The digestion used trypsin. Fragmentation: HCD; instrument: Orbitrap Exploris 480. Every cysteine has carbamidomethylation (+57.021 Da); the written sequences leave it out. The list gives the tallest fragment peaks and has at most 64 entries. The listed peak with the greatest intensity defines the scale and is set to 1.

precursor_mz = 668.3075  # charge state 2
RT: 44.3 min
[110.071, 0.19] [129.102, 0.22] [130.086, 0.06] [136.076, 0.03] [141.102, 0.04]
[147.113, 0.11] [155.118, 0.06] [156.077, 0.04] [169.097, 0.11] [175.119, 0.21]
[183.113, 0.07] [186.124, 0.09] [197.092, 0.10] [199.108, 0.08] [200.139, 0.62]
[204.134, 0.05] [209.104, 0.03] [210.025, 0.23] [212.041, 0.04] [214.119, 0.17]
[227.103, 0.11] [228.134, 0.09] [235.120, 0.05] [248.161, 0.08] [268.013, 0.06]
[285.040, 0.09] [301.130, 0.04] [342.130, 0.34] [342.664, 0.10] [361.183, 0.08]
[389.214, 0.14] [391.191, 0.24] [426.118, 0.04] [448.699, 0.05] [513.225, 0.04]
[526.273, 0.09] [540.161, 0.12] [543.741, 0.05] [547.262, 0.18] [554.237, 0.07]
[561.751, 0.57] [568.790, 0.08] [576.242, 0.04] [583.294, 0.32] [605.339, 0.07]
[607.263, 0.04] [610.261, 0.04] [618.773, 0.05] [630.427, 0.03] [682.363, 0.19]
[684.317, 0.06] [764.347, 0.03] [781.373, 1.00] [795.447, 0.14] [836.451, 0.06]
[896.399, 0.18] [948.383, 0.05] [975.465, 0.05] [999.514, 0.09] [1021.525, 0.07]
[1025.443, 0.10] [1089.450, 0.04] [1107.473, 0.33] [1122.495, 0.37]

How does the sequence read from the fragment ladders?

Charge 2+ and m/z 668.3075 put the neutral mass of the precursor at 1334.600 Da.

Reading the y ions from the C-terminus, with water plus a proton (19.018) as the start:
y1 175.119: +156.101 = R
y? 361.183: +186.064 = a mass that would fit W, or A + D, or E + G
y? 547.262: +186.079 = W
y? 684.317: +137.055 = H
y? 781.373: +97.056 = P
y? 896.399: +115.026 = D
y? 1025.443: +129.044 = E
y? 1122.495: +97.052 = P
Gap between the last y ion and the whole peptide (MH+): 213.11 = a mass that would fit G + R, or N + V

These steps get as far as [gap 213.11]PEDPHW[gap 186.064]R, leaving the gaps open.

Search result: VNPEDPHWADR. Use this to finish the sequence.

VN weighs 213.111, for the gap of 213.11.
AD weighs 186.064, for the gap of 186.064.
The peptide's calculated mass is 1334.600 Da.

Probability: 99%
Annotated peaks:
781.373  y6
561.751  y9++
1122.495  y9
342.130  internal-PED
391.191  y6++
175.119  y1
110.071  Imm-H
896.399  y7
547.262  y4
214.119  b2
227.103  internal-PE
1025.443  y8
197.092  b2-NH3
342.664  y5++
186.124  a2
199.108  internal-PE-CO
361.183  y3
684.317  y5
235.120  internal-PH
618.773  y10++
607.263  internal-PHWAD
610.261  y10-NH3++
576.242  internal-PEDPH
513.225  y8++
764.347  y6-NH3